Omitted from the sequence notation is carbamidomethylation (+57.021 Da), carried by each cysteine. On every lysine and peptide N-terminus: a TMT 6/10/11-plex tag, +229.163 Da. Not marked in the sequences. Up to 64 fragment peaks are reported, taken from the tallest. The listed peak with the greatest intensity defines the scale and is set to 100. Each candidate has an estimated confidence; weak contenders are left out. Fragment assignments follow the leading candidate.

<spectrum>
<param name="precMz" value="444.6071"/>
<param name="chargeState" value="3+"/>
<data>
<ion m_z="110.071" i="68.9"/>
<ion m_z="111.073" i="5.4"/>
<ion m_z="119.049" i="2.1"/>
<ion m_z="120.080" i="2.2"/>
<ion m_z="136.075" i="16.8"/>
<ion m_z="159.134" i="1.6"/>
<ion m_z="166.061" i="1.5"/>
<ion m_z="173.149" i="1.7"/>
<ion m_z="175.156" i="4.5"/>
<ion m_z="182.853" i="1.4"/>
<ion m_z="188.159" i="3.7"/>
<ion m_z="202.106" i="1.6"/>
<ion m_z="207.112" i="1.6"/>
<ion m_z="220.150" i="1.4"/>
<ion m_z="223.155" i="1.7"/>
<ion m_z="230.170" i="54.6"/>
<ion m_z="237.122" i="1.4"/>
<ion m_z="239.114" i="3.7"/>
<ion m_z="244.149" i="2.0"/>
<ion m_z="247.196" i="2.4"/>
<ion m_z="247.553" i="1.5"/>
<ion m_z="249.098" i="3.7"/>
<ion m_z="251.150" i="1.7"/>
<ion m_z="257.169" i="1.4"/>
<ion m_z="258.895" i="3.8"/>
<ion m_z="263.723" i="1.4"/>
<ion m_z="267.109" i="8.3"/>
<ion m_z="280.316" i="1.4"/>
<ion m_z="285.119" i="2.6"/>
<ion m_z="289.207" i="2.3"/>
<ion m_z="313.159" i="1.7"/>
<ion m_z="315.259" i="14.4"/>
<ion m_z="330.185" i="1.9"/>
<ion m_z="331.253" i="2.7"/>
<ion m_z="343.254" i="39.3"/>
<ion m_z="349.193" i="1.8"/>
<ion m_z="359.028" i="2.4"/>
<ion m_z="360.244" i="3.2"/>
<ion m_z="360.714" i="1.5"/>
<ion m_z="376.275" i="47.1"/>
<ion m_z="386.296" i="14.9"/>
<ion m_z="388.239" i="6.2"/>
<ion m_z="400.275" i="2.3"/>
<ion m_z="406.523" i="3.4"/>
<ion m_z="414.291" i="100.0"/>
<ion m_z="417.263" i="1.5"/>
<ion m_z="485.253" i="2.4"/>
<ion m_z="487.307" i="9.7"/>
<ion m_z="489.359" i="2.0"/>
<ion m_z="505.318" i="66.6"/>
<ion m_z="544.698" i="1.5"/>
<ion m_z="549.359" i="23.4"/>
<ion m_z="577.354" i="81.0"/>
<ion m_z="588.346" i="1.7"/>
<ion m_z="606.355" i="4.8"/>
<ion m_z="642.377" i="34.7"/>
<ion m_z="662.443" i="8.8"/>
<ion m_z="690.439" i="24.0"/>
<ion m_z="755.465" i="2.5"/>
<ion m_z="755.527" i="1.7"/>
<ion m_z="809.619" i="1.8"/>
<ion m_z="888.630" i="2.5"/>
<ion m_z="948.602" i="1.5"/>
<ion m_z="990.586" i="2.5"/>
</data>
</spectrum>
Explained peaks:
y1 +K	376.28
y2 +E	505.32
y3 +H	642.38
y4 +L	755.47
b1 +L	343.25
b2 +A	414.29
b3 +Y	577.35
b4 +L	690.44
y2-H2O	487.31
a1	315.26
a2	386.30
a3	549.36
a4	662.44
internal LH-CO	223.16
internal HE-CO	239.11
internal HE-H2O	249.10
internal LH	251.15
internal HE	267.11
internal AYLH	485.25
H immonium	110.07
Y immonium	136.08
whole tag	230.17
H immonium isotope	111.07
Top candidate: LAYLHEK, probability 0.95
Modified residues: only the fixed ones | Molecular formula: C57[13C]8H104N12[15N]2O15 | Calculated mass: 1330.8015 Da | Error: -1.5 ppm | Share of listed intensity explained: 87% | Order taken from the database: none

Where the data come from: Organism: Mus musculus. Digestion: trypsin. MS instrument: Orbitrap Fusion Lumos.